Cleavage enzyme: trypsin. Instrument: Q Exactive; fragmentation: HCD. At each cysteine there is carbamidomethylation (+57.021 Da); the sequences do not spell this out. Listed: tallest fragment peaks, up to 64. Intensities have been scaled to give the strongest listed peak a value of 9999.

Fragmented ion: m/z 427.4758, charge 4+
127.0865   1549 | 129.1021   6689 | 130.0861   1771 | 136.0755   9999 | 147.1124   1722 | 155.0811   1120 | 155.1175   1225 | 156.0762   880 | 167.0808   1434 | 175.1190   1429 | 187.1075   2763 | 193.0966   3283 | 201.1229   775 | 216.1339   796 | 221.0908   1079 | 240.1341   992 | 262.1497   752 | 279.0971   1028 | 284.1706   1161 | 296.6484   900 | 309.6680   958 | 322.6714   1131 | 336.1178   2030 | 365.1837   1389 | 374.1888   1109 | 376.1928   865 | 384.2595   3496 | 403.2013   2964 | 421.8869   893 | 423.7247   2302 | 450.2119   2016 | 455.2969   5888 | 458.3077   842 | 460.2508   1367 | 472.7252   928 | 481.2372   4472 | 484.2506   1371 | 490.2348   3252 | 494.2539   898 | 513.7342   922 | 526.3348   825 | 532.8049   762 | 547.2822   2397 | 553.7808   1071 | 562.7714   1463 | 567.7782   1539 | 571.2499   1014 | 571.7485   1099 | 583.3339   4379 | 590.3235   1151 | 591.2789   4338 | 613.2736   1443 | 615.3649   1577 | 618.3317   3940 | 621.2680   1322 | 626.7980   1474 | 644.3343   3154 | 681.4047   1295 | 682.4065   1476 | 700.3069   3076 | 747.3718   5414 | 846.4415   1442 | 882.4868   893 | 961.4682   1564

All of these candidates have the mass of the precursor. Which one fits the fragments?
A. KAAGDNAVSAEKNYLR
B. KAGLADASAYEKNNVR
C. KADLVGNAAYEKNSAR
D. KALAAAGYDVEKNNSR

D. Matched b and y ions stand at 1 for A, 2 for B, 1 for C and 18 for D.

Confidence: 0.99
Peak assignments:
136.0755	immonium Y
175.1190	y(1)
193.0966	int GY-CO
221.0908	int GY
262.1497	y(2)
279.0971	int YD
309.6680	y(5)^2+
336.1178	int GYD
365.1837	y(6)-H2O^2+
374.1888	y(6)^2+
376.1928	y(3)
384.2595	b(4)
423.7247	y(7)^2+
455.2969	b(5)
472.7252	y(8)-NH3^2+
481.2372	y(8)^2+
490.2348	y(4)
526.3348	b(6)
562.7714	y(9)^2+
591.2789	y(10)^2+
618.3317	y(5)
626.7980	y(11)^2+
747.3718	y(6)
846.4415	y(7)
961.4682	y(8)